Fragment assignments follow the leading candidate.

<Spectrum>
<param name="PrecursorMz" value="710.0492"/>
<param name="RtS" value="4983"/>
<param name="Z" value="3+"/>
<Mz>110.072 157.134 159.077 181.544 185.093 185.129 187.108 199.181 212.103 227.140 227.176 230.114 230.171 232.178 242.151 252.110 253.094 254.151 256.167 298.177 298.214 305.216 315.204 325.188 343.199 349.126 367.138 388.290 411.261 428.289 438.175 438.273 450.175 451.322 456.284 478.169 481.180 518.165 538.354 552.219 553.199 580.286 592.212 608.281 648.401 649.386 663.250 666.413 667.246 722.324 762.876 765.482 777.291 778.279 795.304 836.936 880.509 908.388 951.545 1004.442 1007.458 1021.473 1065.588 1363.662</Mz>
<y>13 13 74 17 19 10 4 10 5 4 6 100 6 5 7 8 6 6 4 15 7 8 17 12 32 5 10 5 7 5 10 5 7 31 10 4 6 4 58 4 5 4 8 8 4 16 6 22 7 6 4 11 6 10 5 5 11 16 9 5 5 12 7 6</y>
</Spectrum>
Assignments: {"451.322": "y1 +K[TMTpro]", "538.354": "y2 +S", "666.413": "y3 +Q", "765.482": "y4 +V", "880.509": "y5 +D", "951.545": "y6 +A", "1065.588": "y7 +N", "836.936": "y12(2+)", "159.077": "b2 +SA", "230.114": "b3 +A", "343.199": "b4 +L", "456.284": "b5 +L", "1363.662": "b13", "648.401": "y3-H2O", "649.386": "y3-NH3", "212.103": "b3-H2O", "325.188": "b4-H2O", "438.273": "b5-H2O", "315.204": "a4", "428.289": "a5", "157.134": "int AL-CO", "185.129": "int AL", "199.181": "int LL-CO", "227.176": "int LL", "242.151": "int LQ", "252.110": "int HN", "253.094": "int DH", "256.167": "int AAL", "298.214": "int ALL", "367.138": "int NDH", "438.175": "int DHNA", "481.180": "int NDHN", "110.072": "immonium H", "305.216": "intact tag"}
Candidates, best first:
  SAALLLQNDHNADVQSK[TMTpro] [99%]
Precursor error: +0.6 ppm
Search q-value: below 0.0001
Organism: Mus musculus
Neutral mass: 2127.126 Da

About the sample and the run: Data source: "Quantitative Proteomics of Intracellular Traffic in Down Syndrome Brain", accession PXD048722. Derived from Mus musculus. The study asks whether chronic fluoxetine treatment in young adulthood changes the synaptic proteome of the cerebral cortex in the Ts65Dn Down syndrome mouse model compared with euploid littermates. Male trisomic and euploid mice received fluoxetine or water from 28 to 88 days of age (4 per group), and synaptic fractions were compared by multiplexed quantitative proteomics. Sample details: strain: Ts65Dn x B6C3F1 offspring; material: cerebral cortex synaptic fraction; extract: Triton-insoluble synaptic fraction. The proteins were cleaved with trypsin. Note that the instrument was Orbitrap Fusion.